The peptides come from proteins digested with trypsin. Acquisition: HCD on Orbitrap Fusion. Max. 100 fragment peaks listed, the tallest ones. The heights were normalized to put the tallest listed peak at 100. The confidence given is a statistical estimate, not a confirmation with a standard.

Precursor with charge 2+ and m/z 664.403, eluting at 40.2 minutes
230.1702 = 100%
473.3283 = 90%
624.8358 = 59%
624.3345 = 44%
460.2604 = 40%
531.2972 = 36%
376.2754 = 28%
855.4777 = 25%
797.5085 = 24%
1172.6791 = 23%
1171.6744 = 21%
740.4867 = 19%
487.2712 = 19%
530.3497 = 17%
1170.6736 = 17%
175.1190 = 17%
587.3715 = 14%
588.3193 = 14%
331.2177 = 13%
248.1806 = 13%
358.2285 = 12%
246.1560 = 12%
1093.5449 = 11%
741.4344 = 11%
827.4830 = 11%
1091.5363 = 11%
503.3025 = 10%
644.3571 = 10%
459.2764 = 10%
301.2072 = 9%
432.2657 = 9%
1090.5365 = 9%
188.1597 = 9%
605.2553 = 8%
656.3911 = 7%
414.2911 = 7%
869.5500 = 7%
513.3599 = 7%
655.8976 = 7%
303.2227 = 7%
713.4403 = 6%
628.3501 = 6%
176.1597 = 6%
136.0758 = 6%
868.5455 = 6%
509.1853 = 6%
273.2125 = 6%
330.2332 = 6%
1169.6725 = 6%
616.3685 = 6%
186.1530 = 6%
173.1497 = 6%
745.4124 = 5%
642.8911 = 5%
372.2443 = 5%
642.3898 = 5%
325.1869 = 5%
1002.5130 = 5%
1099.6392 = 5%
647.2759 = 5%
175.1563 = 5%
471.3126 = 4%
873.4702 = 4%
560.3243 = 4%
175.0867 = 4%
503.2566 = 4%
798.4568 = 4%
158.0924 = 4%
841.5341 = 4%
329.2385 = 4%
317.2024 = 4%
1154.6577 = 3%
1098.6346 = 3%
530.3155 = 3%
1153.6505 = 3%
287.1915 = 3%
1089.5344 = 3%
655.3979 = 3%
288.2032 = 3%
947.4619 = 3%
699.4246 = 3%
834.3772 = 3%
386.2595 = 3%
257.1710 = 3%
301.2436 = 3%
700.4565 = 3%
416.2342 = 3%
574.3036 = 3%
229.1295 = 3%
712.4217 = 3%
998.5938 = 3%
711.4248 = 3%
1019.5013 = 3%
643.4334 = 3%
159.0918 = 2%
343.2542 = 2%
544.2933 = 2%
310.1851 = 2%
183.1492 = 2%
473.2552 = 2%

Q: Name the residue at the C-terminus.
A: Lysine, symbol K.

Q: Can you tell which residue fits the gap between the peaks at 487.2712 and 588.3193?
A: A residue mass of 101.0477, that of threonine (T), matches the observed gap of 101.0481.

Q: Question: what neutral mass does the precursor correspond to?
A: A neutral mass of 1326.791 Da follows from (m/z − 1.00728) × 2.

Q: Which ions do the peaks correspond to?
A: 376.2754 = y(1) | 473.3283 = y(2) | 530.3497 = y(3) | 643.4334 = y(4) | 740.4867 = y(5) | 841.5341 = y(6) | 358.2285 = b(1) | 487.2712 = b(2) | 588.3193 = b(3) | 798.4568 = b(5) | 855.4777 = b(6) | 330.2332 = a(1) | 459.2764 = a(2) | 560.3243 = a(3) | 827.4830 = a(6) | 655.3979 = prec-H2O^2+ | 230.1702 = cleaved tag

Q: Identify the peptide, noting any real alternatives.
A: [+229.1629]-QETPLGPK[+229.1629]
ID confidence: 99%
Not ruled out: n/a

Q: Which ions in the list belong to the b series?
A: b1, b2, b3, b5 and b6.

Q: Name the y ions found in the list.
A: y1, y2, y3, y4, y5 and y6.